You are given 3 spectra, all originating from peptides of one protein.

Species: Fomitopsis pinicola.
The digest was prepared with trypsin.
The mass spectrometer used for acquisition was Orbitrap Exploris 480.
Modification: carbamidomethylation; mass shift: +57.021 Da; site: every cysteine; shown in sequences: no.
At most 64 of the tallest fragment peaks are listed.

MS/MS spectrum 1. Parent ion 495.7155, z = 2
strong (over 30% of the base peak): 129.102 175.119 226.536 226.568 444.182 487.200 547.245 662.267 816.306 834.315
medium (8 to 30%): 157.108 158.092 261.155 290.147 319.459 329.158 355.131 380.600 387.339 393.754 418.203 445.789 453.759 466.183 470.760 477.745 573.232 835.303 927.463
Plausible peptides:
  RGDDEGGER (confident)
Fragment assignments:
157.108,y1-H2O
158.092,y1-NH3
175.119,y1
329.158,b3
418.203,y4
444.182,b4
487.200,prec-NH3++
547.245,y5
573.232,b5
662.267,y6
816.306,b8
834.315,y8

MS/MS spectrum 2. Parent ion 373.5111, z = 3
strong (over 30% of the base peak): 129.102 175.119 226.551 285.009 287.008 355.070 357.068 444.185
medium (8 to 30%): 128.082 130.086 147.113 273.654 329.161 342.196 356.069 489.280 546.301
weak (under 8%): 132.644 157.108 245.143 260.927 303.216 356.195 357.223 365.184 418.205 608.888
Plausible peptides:
  RGDDEGGERK (confident)
Fragment assignments:
129.102,y1-H2O
130.086,y1-NH3
147.113,y1
245.143,y4++
273.654,y5++
303.216,y2
329.161,b3
444.185,b4
489.280,y4
546.301,y5

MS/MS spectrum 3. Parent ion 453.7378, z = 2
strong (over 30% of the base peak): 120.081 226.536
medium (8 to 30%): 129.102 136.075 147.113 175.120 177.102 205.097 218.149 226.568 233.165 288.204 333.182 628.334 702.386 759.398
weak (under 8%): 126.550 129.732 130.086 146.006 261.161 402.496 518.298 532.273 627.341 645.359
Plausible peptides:
  FGAVEDLR (confident)
Fragment assignments:
120.081,imm. F
175.120,y1
177.102,a2
205.097,b2
288.204,y2
532.273,y4
702.386,y6
759.398,y7

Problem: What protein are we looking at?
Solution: Splicing factor U2AF subunit (FOMPIDRAFT_1134127, S8F6M9, Fomitopsis schrenkii).

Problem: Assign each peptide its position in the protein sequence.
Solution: RGDDEGGER (12-20), RGDDEGGERK (12-21), FGAVEDLR (374-381).

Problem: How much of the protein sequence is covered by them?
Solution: 18 out of 475 residues (4%).